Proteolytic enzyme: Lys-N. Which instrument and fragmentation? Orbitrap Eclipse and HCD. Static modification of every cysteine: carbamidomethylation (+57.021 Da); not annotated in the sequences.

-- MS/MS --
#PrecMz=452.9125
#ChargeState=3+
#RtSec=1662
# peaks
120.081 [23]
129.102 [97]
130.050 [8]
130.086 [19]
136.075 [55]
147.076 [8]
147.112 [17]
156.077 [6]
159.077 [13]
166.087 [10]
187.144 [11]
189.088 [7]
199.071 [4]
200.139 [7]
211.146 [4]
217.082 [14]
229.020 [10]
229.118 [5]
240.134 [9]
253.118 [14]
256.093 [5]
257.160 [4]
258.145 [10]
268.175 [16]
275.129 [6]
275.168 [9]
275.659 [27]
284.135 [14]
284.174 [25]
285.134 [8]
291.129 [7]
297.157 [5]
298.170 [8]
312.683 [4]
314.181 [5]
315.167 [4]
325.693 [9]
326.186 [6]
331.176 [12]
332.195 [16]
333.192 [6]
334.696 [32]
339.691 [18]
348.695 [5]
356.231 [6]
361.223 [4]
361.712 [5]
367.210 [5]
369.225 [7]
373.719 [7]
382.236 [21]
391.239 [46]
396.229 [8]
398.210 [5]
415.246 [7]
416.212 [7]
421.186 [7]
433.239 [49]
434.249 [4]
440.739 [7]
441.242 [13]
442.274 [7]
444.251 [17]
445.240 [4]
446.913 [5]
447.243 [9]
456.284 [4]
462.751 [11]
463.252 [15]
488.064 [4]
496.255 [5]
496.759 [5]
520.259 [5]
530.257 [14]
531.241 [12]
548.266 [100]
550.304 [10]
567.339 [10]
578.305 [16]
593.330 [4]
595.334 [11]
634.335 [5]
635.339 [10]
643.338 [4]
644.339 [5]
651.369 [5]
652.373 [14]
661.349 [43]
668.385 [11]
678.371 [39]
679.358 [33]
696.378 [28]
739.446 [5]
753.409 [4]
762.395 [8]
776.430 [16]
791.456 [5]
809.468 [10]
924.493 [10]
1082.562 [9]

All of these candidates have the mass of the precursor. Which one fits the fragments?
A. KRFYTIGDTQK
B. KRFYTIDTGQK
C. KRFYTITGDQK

B, which is KRFYTIDTGQK. Tally of matched b and y ions: 12 for A, 16 for B and 12 for C.

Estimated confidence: 99%
Peak assignments: immonium F (120.081), y1-H2O (129.102), y1-NH3 (130.086), immonium Y (136.075), y1 (147.112), internal TG (159.077), internal DT-CO (189.088), internal DT-H2O (199.071), internal DT (217.082), internal ID (229.118), y2-H2O (257.160), y2-NH3 (258.145), b2-NH3 (268.175), y2 (275.168), b4++ (298.170), y3-H2O (314.181), y3-NH3 (315.167), y6++ (331.176), y3 (332.195), b5-H2O++ (339.691), b5++ (348.695), b6-H2O++ (396.229), b3-NH3 (415.246), y4-NH3 (416.212), y4 (433.239), p-H2O+++ (446.913), p-NH3+++ (447.243), b7++ (462.751), y5-H2O (530.257), y5-NH3 (531.241), y5 (548.266), a4 (567.339), b4-NH3 (578.305), b4 (595.334), y6-H2O (643.338), y6 (661.349), a5 (668.385), b5-H2O (678.371), b5-NH3 (679.358), b5 (696.378), y7 (762.395), b6-H2O (791.456), b6 (809.468), b7 (924.493), b9 (1082.562)